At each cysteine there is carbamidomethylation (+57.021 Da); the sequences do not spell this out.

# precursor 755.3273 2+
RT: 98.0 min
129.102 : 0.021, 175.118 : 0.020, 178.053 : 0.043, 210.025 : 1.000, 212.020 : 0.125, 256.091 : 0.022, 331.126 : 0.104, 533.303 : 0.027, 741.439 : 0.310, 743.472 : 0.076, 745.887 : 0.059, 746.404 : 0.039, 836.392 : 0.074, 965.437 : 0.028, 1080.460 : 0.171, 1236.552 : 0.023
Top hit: DSAGVDEGMN(deam)GLSTR
Probability: 0.95
Not ruled out: none
PTMs: deamidation on N10
Molecular formula: C58H96N18O27S
Calculated monoisotopic mass: 1508.6413 Da
Precursor error: -0.8 ppm
Matched intensity: 22%
Backbone bonds with an ion: 7 of 14
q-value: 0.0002
Taxon: Pseudomonas putida
Precursor neutral mass: 1508.640 Da
Residues whose order the peaks leave open: D1-A3, G8-N10, G11-T14
Matched peaks:
175.118,y1
256.091,b3-H2O
331.126,b4
533.303,y5
836.392,y8
965.437,y9
1080.460,y10
1236.552,y12

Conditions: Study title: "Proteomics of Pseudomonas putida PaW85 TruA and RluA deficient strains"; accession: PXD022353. Source organism: Pseudomonas putida KT2440. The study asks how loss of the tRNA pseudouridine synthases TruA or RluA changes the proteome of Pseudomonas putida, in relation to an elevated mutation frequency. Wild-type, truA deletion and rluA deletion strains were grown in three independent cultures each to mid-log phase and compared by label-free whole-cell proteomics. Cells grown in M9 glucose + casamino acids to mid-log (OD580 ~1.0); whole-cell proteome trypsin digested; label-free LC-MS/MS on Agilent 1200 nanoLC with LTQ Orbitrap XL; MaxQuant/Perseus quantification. Experimental condition: strain: PaW85 (KT2440 isogenic); material: whole cells; genotype: wild type; medium: M9 glucose + casamino acids; time: mid-log phase. Digestion was done with trypsin. MS/MS acquired on LTQ Orbitrap XL.